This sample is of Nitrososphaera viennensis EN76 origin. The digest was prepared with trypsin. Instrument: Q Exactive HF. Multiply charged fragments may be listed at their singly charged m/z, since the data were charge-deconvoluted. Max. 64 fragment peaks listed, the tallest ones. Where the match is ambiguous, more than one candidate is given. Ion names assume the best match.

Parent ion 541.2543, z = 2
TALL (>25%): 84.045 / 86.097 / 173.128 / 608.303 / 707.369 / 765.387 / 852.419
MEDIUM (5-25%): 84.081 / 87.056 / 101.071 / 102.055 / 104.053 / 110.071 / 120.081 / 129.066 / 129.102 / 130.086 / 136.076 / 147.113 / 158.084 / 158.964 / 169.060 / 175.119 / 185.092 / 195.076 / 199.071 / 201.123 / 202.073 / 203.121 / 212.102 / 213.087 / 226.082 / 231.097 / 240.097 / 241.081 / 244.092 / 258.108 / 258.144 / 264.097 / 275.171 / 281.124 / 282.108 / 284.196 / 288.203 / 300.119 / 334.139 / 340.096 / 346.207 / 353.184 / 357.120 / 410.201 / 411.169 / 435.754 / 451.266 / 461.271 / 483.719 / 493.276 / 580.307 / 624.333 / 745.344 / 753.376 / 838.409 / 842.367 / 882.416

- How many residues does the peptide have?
  It has 9 residues.

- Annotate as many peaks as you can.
  y1 +K 147.113; y2 +Q 275.171; y3 +A 346.207; y4 +F 493.276; y5 +D 608.303; y6 +V 707.369; y7 +M 838.409; b2 +EN 244.092; y1-H2O 129.102; y1-NH3 130.086; y2-NH3 258.144; b2-H2O 226.082; b3-H2O 357.120; a1 102.055; internal DFA 334.139; E-H2O immonium 84.045; K-NH3 immonium 84.081; N immonium 87.056; Q immonium 101.071; M immonium 104.053; F immonium 120.081

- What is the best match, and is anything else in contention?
  ENMVDFAQK [99%]

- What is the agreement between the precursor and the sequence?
  Compared with the calculated m/z (541.2528), the error amounts to +2.8 ppm.

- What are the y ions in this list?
  y1, y2, y3, y4, y5, y6 and y7.